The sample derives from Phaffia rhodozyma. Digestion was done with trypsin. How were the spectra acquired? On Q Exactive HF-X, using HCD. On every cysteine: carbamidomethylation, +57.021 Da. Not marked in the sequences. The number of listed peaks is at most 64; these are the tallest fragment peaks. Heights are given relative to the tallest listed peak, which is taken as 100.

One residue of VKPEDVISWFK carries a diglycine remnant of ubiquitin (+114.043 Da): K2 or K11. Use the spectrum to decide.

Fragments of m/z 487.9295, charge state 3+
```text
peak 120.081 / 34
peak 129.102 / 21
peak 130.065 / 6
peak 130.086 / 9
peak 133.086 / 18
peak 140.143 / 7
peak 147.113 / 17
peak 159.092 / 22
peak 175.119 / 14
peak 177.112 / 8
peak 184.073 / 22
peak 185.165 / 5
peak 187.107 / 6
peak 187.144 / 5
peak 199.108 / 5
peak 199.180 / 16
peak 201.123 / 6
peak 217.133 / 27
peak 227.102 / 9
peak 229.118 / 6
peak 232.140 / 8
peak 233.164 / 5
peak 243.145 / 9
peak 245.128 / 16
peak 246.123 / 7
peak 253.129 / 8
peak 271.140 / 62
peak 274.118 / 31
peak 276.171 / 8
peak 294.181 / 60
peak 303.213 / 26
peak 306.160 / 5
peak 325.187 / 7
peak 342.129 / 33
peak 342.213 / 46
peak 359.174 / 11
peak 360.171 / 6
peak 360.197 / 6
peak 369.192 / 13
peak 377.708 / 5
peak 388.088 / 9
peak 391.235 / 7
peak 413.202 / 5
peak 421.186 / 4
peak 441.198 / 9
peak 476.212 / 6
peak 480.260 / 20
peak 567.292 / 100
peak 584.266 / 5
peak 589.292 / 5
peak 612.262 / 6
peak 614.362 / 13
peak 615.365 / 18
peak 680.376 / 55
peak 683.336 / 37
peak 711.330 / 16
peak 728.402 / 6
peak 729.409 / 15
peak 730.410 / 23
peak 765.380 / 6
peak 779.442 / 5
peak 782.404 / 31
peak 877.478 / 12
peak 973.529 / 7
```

The peptide is VK(+114.04)PEDVISWFK, with the modification on K2. The ions y2 at 294.181, y4 at 567.292 and y5 at 680.376 fit K2 and not K11.

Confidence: 0.99
Ion assignments: 120.081 imm. F | 129.102 y1-H2O | 130.086 y1-NH3 | 147.113 y1 | 159.092 imm. W | 199.108 internal PE-CO | 201.123 internal IS | 227.102 internal PE | 246.123 internal SW-CO | 274.118 internal SW | 276.171 y2-H2O | 294.181 y2 | 325.187 b2-NH3 | 342.129 internal PED | 342.213 b2 | 421.186 internal SWF | 441.198 internal PEDV | 480.260 y3 | 567.292 y4 | 584.266 internal K(+114.04)PED | 680.376 y5 | 683.336 b5 | 765.380 b6-NH3 | 779.442 y6 | 782.404 b6 | 877.478 b7-H2O